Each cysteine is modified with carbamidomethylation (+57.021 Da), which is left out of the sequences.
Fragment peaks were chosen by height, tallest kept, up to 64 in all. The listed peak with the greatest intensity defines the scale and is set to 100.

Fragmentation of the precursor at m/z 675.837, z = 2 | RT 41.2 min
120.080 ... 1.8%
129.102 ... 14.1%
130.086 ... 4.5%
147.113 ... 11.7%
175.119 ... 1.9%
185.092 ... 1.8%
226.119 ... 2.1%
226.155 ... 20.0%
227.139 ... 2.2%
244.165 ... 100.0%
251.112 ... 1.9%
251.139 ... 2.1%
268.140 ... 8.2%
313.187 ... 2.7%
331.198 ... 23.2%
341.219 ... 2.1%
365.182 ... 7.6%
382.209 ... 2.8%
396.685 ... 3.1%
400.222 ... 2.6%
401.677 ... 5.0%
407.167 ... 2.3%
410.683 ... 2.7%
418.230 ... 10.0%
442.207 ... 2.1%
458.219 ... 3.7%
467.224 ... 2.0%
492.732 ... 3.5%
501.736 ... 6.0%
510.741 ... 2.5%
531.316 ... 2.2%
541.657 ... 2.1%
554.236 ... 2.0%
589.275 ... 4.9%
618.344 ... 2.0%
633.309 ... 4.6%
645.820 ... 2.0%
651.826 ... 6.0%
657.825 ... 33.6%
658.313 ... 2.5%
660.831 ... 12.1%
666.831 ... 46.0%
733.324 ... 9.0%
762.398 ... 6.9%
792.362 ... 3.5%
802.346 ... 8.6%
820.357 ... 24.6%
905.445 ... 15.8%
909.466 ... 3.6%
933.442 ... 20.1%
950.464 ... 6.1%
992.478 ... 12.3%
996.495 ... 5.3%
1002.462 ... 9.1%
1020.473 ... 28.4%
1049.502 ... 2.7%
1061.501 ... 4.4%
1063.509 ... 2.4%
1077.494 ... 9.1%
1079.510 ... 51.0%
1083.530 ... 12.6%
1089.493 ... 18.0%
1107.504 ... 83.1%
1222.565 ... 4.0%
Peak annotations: 147.113 y1 | 244.165 y2 | 331.198 y3 | 418.230 y4 | 531.316 y5 | 618.344 y6 | 762.398 y8 | 589.275 b6 | 733.324 b8 | 820.357 b9 | 933.442 b10 | 1020.473 b11 | 1107.504 b12 | 129.102 y1-H2O | 130.086 y1-NH3 | 226.155 y2-H2O | 227.139 y2-NH3 | 313.187 y3-H2O | 400.222 y4-H2O | 802.346 b9-H2O | 1002.462 b11-H2O | 1089.493 b12-H2O | 792.362 a9 | 905.445 a10 | 992.478 a11 | 1079.510 a12 | 666.831 parent-H2O++ | 185.092 internal-PS
Candidate: M[+15.9949]PSGSISGSLSSPK
Posterior probability: 85%
Other possibilities: other, probability 15%
Formula: C55H95N15O22S
Explained intensity: 75%
Bond coverage: 7 of 13
Organism: Pisum sativum
Order taken from the database: M1-I6, S7-G8

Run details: Organism of origin: Lathyrus oleraceus. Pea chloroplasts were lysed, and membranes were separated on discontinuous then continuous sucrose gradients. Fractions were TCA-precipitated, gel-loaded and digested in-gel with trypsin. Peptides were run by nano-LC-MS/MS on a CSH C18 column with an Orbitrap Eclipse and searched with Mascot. Sample conditions: material: chloroplast membrane fraction; extract: sucrose gradient membrane fraction, in-gel tryptic digest. Digest: trypsin. Acquisition was done on Orbitrap Eclipse.